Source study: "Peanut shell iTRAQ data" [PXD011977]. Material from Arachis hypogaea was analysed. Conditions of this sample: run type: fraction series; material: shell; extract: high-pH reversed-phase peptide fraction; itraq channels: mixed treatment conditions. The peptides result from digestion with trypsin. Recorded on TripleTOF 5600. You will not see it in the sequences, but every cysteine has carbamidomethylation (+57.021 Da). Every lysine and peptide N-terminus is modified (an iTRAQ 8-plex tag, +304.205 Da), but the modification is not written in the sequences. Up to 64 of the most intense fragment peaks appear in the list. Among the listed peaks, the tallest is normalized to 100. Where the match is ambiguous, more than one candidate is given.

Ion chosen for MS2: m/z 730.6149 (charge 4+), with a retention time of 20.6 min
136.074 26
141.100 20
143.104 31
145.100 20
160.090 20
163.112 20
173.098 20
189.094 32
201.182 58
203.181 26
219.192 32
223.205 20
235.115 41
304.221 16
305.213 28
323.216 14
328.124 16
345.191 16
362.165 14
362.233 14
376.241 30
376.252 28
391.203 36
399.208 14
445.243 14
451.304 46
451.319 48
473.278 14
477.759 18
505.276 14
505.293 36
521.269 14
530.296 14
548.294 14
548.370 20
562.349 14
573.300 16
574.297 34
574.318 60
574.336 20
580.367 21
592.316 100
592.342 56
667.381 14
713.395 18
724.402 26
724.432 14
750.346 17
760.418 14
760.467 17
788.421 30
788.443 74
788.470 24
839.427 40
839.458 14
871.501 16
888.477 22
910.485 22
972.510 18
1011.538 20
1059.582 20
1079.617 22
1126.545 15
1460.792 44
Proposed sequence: AESPVTTSVGNFVAEDTAN(deam)GSEK
Estimated probability: 98%
Modifications: deamidation on N19
Formula: C110[13C]14H199N31[15N]2O47
Precursor mass error: -10.3 ppm
Matched intensity: 34%
Measured neutral mass: 2918.430 Da
Explained peaks: tag ion at 305.213, b1 at 376.252, y1 at 451.319, b2 at 505.293, y2-H2O at 562.349, b3-H2O at 574.318, y2 at 580.367, b3 at 592.316, y3 at 667.381, y4 at 724.402, b5 at 788.443, y5 at 839.427, y6 at 910.485, y7 at 1011.538, b8-H2O at 1059.582, y8 at 1126.545